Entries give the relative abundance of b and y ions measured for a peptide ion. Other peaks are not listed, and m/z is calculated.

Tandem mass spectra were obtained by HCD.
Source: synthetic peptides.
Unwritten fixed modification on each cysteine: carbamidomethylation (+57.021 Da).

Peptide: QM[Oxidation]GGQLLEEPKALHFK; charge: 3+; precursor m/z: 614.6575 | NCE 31
147.113|33 <y1>,276.101|8 <b2>,294.181|48 <y2>,390.144|17 <b4>,420.758|56 <y7^2+>
431.240|32 <y3>,518.203|14 <b5>,544.324|16 <y4>,549.801|20 <y9^2+>,606.343|65 <y10^2+>
631.287|13 <b6>,662.885|63 <y11^2+>,726.914|5 <y12^2+>,755.425|14 <y13^2+>,783.936|100 <y14^2+>
840.509|93 <y7>,848.430|6 <b15^2+>,969.552|29 <y8>,1098.594|41 <y9>,1211.678|17 <y10>

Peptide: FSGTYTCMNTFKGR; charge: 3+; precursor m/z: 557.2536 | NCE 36
175.119|44 <y1>,232.140|55 <y2>,235.108|24 <b2>,360.235|21 <y3>,507.236|35 <y8^2+>
507.304|30 <y4>,557.760|38 <y9^2+>,608.352|33 <y5>,639.292|12 <y10^2+>,718.326|8 <y12^2+>
722.394|85 <y6>,853.435|100 <y7>,1013.466|100 <y8>,1114.513|80 <y9>,1277.577|11 <y10>

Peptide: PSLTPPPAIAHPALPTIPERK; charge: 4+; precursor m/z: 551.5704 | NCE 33
147.113|3 <y1>,185.092|15 <b2>,265.158|31 <y4^2+>,298.176|12 <b3>,303.214|4 <y2>
321.700|1 <y5^2+>,399.224|28 <b4>,420.751|11 <y7^2+>,432.257|4 <y3>,477.293|3 <y8^2+>
496.277|11 <b5>,529.309|100 <y4>,541.803|2 <b11^2+>,561.338|8 <y10^2+>,570.002|10 <y16^3+>
590.330|1 <b12^2+>,593.329|1 <b6>,602.353|19 <y17^3+>,625.848|6 <b13^2+>,629.867|3 <y11^2+>
642.393|7 <y5>,665.385|2 <y12^2+>,682.390|17 <b14^2+>,721.928|2 <y13^2+>,743.441|7 <y6>
757.446|4 <y14^2+>,761.419|3 <b8>,781.440|5 <b16^2+>,805.972|12 <y15^2+>,840.494|19 <y7>
854.499|13 <y16^2+>,903.025|5 <y17^2+>,945.540|2 <b10>,953.578|4 <y8>,1024.615|1 <y9>
1082.599|1 <b11>,1121.668|6 <y10>,1258.727|1 <y11>

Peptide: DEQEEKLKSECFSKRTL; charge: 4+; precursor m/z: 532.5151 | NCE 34
132.102|100 <y1>,233.150|2 <y2>,245.077|26 <b2>,251.154|7 <y6^3+>,302.692|3 <y5^2+>
373.135|3 <b3>,376.227|4 <y6^2+>,389.251|5 <y3>,419.220|3 <y10^3+>,456.242|16 <y7^2+>
456.915|3 <y11^3+>,499.613|12 <y12^3+>,517.346|9 <y4>,520.763|5 <y8^2+>,542.628|9 <y13^3+>
544.267|2 <b9^2+>,564.279|33 <y9^2+>,585.642|18 <y14^3+>,604.378|21 <y5>,608.788|2 <b10^2+>
628.327|48 <y10^2+>,628.328|48 <y15^3+>,632.304|8 <b15^3+>,671.342|3 <y16^3+>,684.869|18 <y11^2+>
748.916|5 <y12^2+>,751.446|10 <y6>,813.438|6 <y13^2+>,877.959|2 <y14^2+>,911.477|4 <y7>
1127.551|3 <y9>